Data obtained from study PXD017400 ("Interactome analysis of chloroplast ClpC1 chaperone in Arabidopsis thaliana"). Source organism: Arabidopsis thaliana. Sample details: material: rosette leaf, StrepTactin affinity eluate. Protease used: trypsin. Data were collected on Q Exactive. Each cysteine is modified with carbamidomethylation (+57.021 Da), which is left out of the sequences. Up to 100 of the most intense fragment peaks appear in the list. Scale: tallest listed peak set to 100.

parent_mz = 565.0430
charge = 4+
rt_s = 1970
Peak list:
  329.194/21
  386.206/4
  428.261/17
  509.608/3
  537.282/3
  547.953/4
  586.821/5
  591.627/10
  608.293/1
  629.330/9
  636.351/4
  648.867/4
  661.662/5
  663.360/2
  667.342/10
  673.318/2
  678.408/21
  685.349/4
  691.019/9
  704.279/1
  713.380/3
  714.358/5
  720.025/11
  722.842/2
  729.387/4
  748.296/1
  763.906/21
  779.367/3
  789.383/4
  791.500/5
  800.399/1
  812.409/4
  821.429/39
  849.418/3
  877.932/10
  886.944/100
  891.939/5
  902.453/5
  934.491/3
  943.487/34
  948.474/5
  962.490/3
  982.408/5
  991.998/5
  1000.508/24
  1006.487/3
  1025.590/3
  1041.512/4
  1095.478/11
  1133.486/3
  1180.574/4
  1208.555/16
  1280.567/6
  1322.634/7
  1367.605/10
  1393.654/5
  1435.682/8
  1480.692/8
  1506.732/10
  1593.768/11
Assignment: VSANIMDTERDSFILHVPGR
Probability correct: 0.99
Elemental formula: C97H157N29O31S
Precursor mass error: +4.8 ppm
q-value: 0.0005
Measured neutral mass: 2256.143 Da
Order not fixed by the main ion series: R10-D11, S12-F13, L15-H16, P18-R20
Peak annotations: 886.944 is y15^2, 821.429 is y14^2, 943.487 is y16^2, 1000.508 is y17^2, 763.906 is y13^2, 329.194 is y3, 678.408 is y6, 428.261 is y4, 720.025 is y19^3, 877.932 is y15-H2O^2, 667.342 is y17^3, 591.627 is y15^3, 629.330 is y16^3, 691.019 is y18^3, 791.500 is y7, 991.998 is y17-NH3^2, 547.953 is y14^3, 812.409 is y14-H2O^2, 648.867 is y11^2, 386.206 is internal-SANI, 713.380 is y12^2, 1025.590 is y9, 509.608 is y13^3, 934.491 is y16-H2O^2